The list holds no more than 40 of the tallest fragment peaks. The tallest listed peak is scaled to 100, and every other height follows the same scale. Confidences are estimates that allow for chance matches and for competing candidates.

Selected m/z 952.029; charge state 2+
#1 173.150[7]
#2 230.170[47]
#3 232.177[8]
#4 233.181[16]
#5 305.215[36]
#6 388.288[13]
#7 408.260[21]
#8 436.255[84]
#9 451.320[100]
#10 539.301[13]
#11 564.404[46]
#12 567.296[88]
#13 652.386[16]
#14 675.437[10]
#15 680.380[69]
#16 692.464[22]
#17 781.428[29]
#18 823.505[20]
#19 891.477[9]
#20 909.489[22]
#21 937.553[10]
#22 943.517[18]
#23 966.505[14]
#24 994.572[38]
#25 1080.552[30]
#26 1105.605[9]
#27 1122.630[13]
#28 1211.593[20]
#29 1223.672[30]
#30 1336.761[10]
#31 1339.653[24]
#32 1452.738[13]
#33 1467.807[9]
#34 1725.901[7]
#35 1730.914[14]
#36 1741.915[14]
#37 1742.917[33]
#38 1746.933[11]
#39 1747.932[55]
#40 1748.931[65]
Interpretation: (+304.21)-MMITQGNMQLK(+304.21)
Certainty: very strong
Molecular formula: C69[13C]14H145N17[15N]4O22S3; Explained intensity: 74%; Protein match: LYR motif-containing protein 2 (LYRM2, Q9NU23); Organism: Homo sapiens; Observed mass: 1902.043 Da
Assigned peaks:
451.320 y1
567.296 b2
436.255 b1
680.380 b3
564.404 y2
994.572 y6
305.215 intact tag
1080.552 b7
1223.672 y8
781.428 b4
1339.653 b9
909.489 b5
692.464 y3
408.260 a1
823.505 y4
1211.593 b8
943.517 parent-NH3++
652.386 a3
966.505 b6
1122.630 y7
539.301 a2
1452.738 b10
1336.761 y9
937.553 y5
675.437 y3-NH3
1105.605 y7-NH3
891.477 b5-H2O
1467.807 y10

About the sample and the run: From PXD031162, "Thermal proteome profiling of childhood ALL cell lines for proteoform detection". Material from Homo sapiens was analysed. Sample conditions: material: cells; health: childhood B cell precursor acute lymphoblastic leukemia; extract: soluble protein after heat treatment; fraction: 56. The proteins were cleaved with trypsin. Measured on Q Exactive HF (HCD).